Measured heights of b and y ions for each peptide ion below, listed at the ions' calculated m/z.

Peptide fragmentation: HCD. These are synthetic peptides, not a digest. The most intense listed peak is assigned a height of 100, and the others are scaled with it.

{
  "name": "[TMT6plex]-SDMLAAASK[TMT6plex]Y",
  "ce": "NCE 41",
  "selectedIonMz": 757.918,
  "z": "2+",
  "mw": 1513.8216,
  "mass_to_charge": [182.081, 317.202, 432.229, 539.339, 563.270, 626.371, 667.381, 676.354, 697.408, 747.391, 768.445, 818.428, 839.482, 889.465, 952.567, 976.497, 1083.607, 1198.634],
  "abundance": [2, 9, 100, 11, 50, 20, 3, 48, 14, 46, 15, 32, 13, 15, 5, 6, 4, 1],
  "ann": ["y1", "b1", "b2", "y2", "b3", "y3", "b9^2", "b4", "y4", "b5", "y5", "b6", "y6", "b7", "y7", "b8", "y8", "y9"]
}

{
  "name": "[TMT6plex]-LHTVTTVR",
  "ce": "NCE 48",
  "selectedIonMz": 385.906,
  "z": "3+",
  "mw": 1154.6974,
  "mass_to_charge": [175.119, 240.660, 274.187, 291.184, 343.254, 375.235, 476.283, 480.313, 575.351],
  "abundance": [44, 14, 7, 3, 100, 9, 15, 17, 3],
  "ann": ["y1", "b2^2", "y2", "b3^2", "b1", "y3", "y4", "b2", "y5"]
}

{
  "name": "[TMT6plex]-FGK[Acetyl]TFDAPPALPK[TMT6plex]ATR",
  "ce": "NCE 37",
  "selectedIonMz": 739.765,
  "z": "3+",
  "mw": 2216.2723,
  "mass_to_charge": [175.119, 302.686, 353.210, 377.239, 401.261, 434.260, 457.803, 484.258, 541.848, 590.374, 604.366, 625.893, 705.413, 756.940, 801.514, 807.464, 852.482, 914.598, 967.509, 985.636, 1022.088, 1038.546, 1082.688, 1179.741, 1250.778],
  "abundance": [25, 7, 10, 14, 13, 7, 6, 5, 34, 95, 38, 55, 37, 6, 42, 4, 7, 8, 100, 12, 7, 42, 64, 49, 14],
  "ann": ["y1", "b3^2", "b4^2", "b1", "y5^2", "b2", "y6^2", "b6^2", "y8^2", "y9^2", "b3", "y10^2", "b4", "y12^2", "y5", "y13^2", "b5", "y6", "b6", "y7", "b15^2", "b7", "y8", "y9", "y10"]
}

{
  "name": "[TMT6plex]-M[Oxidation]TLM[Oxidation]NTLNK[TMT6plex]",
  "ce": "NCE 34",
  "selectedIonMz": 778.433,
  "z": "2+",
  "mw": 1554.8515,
  "mass_to_charge": [376.276, 377.206, 478.253, 490.319, 591.337, 603.403, 704.450, 818.493],
  "abundance": [100, 50, 25, 100, 25, 50, 50, 50],
  "ann": ["y1", "b1", "b2", "y2", "b3", "y3", "y4", "y5"]
}

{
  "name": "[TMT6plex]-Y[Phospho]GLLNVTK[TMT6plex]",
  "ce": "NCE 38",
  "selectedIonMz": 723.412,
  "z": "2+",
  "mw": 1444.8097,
  "mass_to_charge": [376.276, 402.263, 473.200, 477.323, 487.316, 530.221, 576.392, 643.305, 690.435, 756.389, 803.519, 870.432, 916.603, 969.501, 973.624, 1070.548],
  "abundance": [100, 1, 51, 96, 3, 35, 42, 72, 68, 49, 42, 66, 10, 33, 32, 5],
  "ann": ["y1", "y5^2", "b1", "y2", "y7^2", "b2", "y3", "b3", "y4", "b4", "y5", "b5", "y6", "b6", "y7", "b7"]
}

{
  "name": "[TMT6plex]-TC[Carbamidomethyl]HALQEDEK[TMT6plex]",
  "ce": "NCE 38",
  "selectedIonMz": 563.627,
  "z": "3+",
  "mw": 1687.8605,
  "mass_to_charge": [314.657, 350.176, 376.276, 406.718, 470.747, 491.249, 505.318, 620.345, 628.307, 699.345, 749.388, 812.429, 877.446, 990.531],
  "abundance": [100, 74, 34, 11, 10, 21, 31, 27, 30, 23, 28, 12, 13, 7],
  "ann": ["b3^2", "b4^2", "y1", "b5^2", "b6^2", "b2", "y2", "y3", "b3", "b4", "y4", "b5", "y5", "y6"]
}

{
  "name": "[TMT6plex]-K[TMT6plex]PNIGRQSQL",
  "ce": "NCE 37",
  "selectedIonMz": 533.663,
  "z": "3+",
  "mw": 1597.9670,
  "mass_to_charge": [132.102, 260.160, 294.218, 342.744, 399.766, 456.308, 484.818, 506.780, 562.869, 587.428, 631.352, 670.414, 688.374, 734.443, 801.458, 915.501, 1012.553],
  "abundance": [9, 3, 100, 2, 27, 18, 19, 8, 18, 25, 2, 6, 15, 3, 7, 6, 65],
  "ann": ["y1", "y2", "b1^2", "b2^2", "b3^2", "b4^2", "b5^2", "y9^2", "b6^2", "b1", "y5", "b8^2", "y6", "b9^2", "y7", "y8", "y9"]
}

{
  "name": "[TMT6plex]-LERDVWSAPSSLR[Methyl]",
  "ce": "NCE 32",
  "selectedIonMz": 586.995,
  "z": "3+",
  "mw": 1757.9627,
  "mass_to_charge": [189.135, 287.171, 302.219, 314.703, 322.690, 343.254, 372.216, 421.750, 472.297, 476.283, 514.790, 558.306, 573.336, 593.825, 642.351, 685.867, 708.865, 729.383, 731.405, 785.925, 917.484, 1016.552, 1131.579, 1186.642],
  "abundance": [71, 34, 5, 13, 5, 6, 75, 9, 7, 12, 21, 37, 100, 62, 5, 25, 8, 66, 59, 38, 17, 21, 8, 6],
  "ann": ["y1", "y5^2", "y2", "b3^2", "y6^2", "b1", "b4^2", "b5^2", "b2", "y4", "b6^2", "b7^2", "y5", "b8^2", "b9^2", "b10^2", "y12^2", "b11^2", "y7", "b12^2", "y8", "y9", "y10", "b8"]
}

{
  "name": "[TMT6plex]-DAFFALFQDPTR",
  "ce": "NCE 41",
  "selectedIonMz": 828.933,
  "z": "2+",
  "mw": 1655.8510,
  "mass_to_charge": [175.119, 276.167, 345.197, 373.219, 416.234, 488.246, 563.303, 710.371, 763.373, 781.408, 876.457, 894.492, 947.495, 1041.561, 1094.563, 1284.646, 1312.668],
  "abundance": [31, 2, 27, 100, 21, 1, 22, 19, 2, 22, 2, 7, 2, 1, 2, 1, 2],
  "ann": ["y1", "y2", "b1", "y3", "b2", "y4", "b3", "b4", "y6", "b5", "y7", "b6", "y8", "b7", "y9", "b9", "y11"]
}